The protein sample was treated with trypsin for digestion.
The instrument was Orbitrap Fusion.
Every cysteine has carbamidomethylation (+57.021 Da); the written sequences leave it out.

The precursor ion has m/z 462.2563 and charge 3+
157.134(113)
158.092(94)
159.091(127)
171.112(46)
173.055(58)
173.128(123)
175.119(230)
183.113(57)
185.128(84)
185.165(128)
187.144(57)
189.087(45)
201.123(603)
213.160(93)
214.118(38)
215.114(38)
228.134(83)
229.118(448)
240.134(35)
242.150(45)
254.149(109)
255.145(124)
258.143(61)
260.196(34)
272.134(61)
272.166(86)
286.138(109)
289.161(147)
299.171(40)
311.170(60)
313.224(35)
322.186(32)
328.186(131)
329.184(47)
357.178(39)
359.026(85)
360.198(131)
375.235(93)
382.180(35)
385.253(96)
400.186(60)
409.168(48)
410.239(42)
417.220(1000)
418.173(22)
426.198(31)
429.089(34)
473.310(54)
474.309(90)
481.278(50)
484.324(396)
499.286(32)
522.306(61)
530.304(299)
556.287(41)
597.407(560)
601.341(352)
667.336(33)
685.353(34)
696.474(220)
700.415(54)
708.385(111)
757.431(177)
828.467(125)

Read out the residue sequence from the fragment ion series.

The precursor m/z of 462.2563 at charge 3+ translates to a neutral mass of 1383.747 Da.

Here is the y series, read from the C-terminus and starting from water plus a proton (19.018):
y1 175.119: +156.101 = R
y? 289.161: +114.042 = possibly N, or G + G
y? 360.198: +71.037 = A
y? 417.220: +57.022 = G
y? 530.304: +113.084 = L/I
y? 601.341: +71.037 = A
y? 700.415: +99.074 = V
y? 757.431: +57.016 = G
y? 828.467: +71.036 = A
Final y -> MH+: 556.29 = an open gap

b series, reading in from the N-terminus, initial value a proton (1.007):
b2 173.055: +172.048 = a gap that fits D + G (order open)
b3 286.138: +113.083 = L/I
b4 357.178: +71.040 = A
b? 685.353: +328.175 = an open gap

From b 357.178, y 828.467 and the neutral mass: 200.12 = a gap that fits L/I + S, or T + V (order open)

These steps get as far as [172.048 Da]LA[200.12 Da]AGVALGA[114.042 Da]R, leaving the gaps open. Any L could be I.

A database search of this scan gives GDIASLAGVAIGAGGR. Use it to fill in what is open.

GD accounts for the 172.048 gap (calc. 172.048).
SL accounts for the 200.12 gap (calc. 200.116).
GG accounts for the 114.042 gap (calc. 114.043).
Calculated mass 1383.747 Da; observed 1383.747 Da.

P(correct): 99%
Annotated peaks: 158.092 -> y1-17 | 173.055 -> b2 | 175.119 -> y1 | 215.114 -> y2-17 | 228.134 -> internal-AGV | 242.150 -> internal-LAG | 258.143 -> a3 | 272.134 -> y3-17 | 286.138 -> b3 | 289.161 -> y3 | 299.171 -> internal-AGVA | 329.184 -> a4 | 357.178 -> b4 | 360.198 -> y4 | 417.220 -> y5 | 426.198 -> b5-18 | 530.304 -> y6 | 601.341 -> y7 | 667.336 -> b8-18 | 685.353 -> b8 | 700.415 -> y8 | 757.431 -> y9 | 828.467 -> y10
Probably co-isolated: DLVIVLPR, 2+, precursor 462.80. Ions: 229.118 -> b2 | 328.186 -> b3 | 385.253 -> y3 | 484.324 -> y4 | 597.407 -> y5 | 696.474 -> y6